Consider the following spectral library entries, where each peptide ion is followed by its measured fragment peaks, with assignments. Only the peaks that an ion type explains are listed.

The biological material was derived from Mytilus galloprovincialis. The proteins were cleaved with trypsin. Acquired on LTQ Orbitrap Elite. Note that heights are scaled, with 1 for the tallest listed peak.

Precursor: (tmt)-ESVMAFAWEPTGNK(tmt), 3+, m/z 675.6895
<pre>
mass=747.3899, height=1.00 (b5)
mass=894.4580, height=0.85 (b6)
mass=745.4389, height=0.61 (y5)
mass=159.0915, height=0.61 (imm. W)
mass=120.0806, height=0.39 (imm. F)
mass=230.1699, height=0.30 (whole tag)
mass=648.3879, height=0.22 (y4)
mass=547.3392, height=0.22 (y3)
mass=866.4645, height=0.21 (a6)
mass=545.3138, height=0.20 (b3)
mass=965.4891, height=0.18 (b7)
mass=376.2768, height=0.16 (y1)
mass=446.2438, height=0.12 (b2)
mass=104.0526, height=0.08 (imm. M)
</pre>
Assignment confidence: 0.99

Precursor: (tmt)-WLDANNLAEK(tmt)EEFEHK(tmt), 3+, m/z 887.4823
<pre>
mass=230.1700, height=1.00 (whole tag)
mass=644.3599, height=0.46 (b3)
mass=376.2762, height=0.32 (y1)
mass=789.4436, height=0.14 (y4)
mass=943.4829, height=0.13 (b6)
mass=388.2530, height=0.12 (a1)
mass=513.3340, height=0.12 (y2)
mass=642.3771, height=0.11 (y3)
mass=1056.5669, height=0.10 (b7)
mass=416.2486, height=0.10 (b1)
mass=918.4853, height=0.10 (y5)
mass=529.3334, height=0.08 (b2)
mass=110.0711, height=0.08 (imm. H)
</pre>
Assignment confidence: 0.99

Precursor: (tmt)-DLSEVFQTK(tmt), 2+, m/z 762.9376
<pre>
mass=230.1700, height=1.00 (whole tag)
mass=674.3571, height=0.90 (b4)
mass=773.4244, height=0.62 (b5)
mass=345.1968, height=0.38 (b1)
mass=752.4501, height=0.34 (y4)
mass=920.4929, height=0.34 (b6)
mass=745.4291, height=0.26 (a5)
mass=646.3585, height=0.23 (a4)
mass=458.2814, height=0.21 (b2)
mass=120.0806, height=0.20 (imm. F)
mass=477.3234, height=0.20 (y2)
mass=376.2754, height=0.17 (y1)
mass=1180.6691, height=0.17 (y8)
mass=605.3813, height=0.16 (y3)
mass=851.5109, height=0.12 (y5)
mass=430.2845, height=0.12 (a2)
mass=545.3123, height=0.10 (b3)
mass=656.3441, height=0.08 (b4-H2O)
mass=588.3540, height=0.07 (y3-NH3)
</pre>
Assignment confidence: 0.99

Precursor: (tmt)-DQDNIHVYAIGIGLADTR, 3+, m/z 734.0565
<pre>
mass=815.4102, height=1.00 (b5)
mass=702.3257, height=0.91 (b4)
mass=110.0713, height=0.79 (imm. H)
mass=1149.6250, height=0.58 (y11)
mass=230.1702, height=0.47 (whole tag)
mass=787.4166, height=0.45 (a5)
mass=276.1664, height=0.37 (y2)
mass=588.2849, height=0.25 (b3)
mass=986.5615, height=0.25 (y10)
mass=802.4430, height=0.24 (y8)
mass=1248.6962, height=0.23 (y12)
mass=915.5233, height=0.16 (y9)
mass=136.0755, height=0.10 (imm. Y)
mass=175.1189, height=0.10 (y1)
mass=345.1978, height=0.08 (b1)
mass=632.3373, height=0.08 (y6)
mass=674.3320, height=0.06 (a4)
mass=259.1414, height=0.06 (y2-NH3)
mass=952.4648, height=0.05 (b6)
mass=228.1356, height=0.05 (internal NI)
mass=235.1086, height=0.04 (internal YA)
</pre>
Assignment confidence: 0.99